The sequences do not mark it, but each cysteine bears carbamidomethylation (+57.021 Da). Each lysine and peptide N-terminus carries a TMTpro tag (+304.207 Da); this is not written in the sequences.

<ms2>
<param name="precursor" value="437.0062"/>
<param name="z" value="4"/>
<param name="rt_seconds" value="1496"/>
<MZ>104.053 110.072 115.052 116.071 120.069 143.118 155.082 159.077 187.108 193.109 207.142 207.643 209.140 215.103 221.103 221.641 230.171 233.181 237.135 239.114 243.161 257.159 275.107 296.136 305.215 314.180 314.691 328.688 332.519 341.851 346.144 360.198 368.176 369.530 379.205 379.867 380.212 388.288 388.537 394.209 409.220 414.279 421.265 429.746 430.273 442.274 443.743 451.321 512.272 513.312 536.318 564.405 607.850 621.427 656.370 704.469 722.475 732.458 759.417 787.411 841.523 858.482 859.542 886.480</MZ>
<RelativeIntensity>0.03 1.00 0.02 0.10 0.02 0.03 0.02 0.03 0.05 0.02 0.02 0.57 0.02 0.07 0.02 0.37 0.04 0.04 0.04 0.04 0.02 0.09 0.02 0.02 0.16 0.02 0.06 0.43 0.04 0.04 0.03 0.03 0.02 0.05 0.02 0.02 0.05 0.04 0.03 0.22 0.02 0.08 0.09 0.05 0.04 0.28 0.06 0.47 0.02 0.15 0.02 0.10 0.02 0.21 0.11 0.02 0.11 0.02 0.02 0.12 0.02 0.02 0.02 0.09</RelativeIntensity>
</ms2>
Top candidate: HAE(+14.02)MVHTGLK - strong
Mods: methylation on E3; Elemental formula: C65[13C]14H131N17[15N]4O20S; Calculated monoisotopic mass: 1743.9951 Da; Precursor mass error: +0.3 ppm; Cleavages seen: 9 of 9; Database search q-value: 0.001; From protein: Adenylyl cyclase-associated protein 1 (CAP1, Q01518); Location: 72-81; Species: Homo sapiens; Residues the ladder does not order: none
Peaks accounted for: 451.321 is y1+; 564.405 is y2+; 621.427 is y3+; 722.475 is y4+; 430.273 is y5++; 442.274 is b1+; 221.641 is b1++; 513.312 is b2+; 257.159 is b2++; 656.370 is b3+; 328.688 is b3++; 787.411 is b4+; 394.209 is b4++; 886.480 is b5+; 443.743 is b5++; 512.272 is b6++; 341.851 is b6+++; 704.469 is y4-H2O+; 841.523 is y5-H2O+; 421.265 is y5-H2O++; 536.318 is y7-H2O++; 607.850 is y8-H2O++; 414.279 is a1+; 759.417 is a4+; 858.482 is a5+; 159.077 is internal TG; 187.108 is internal AE(+14.02)-CO; 209.140 is internal VH-CO; 215.103 is internal AE(+14.02); 221.103 is internal HT-H2O; 237.135 is internal VH; 239.114 is internal HT; 275.107 is internal E(+14.02)M; 296.136 is internal HTG; 346.144 is internal AE(+14.02)M; 368.176 is internal MVH; 409.220 is internal HTGL; 104.053 is imm. M; 110.072 is imm. H; 305.215 is intact tag

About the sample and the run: The sample derives from Homo sapiens. Sample details: material: cells; health: childhood B cell precursor acute lymphoblastic leukemia; extract: soluble protein after heat treatment; fraction: 57. Proteins were digested with trypsin. The instrument in this experiment was Q Exactive HF; ions were fragmented by HCD.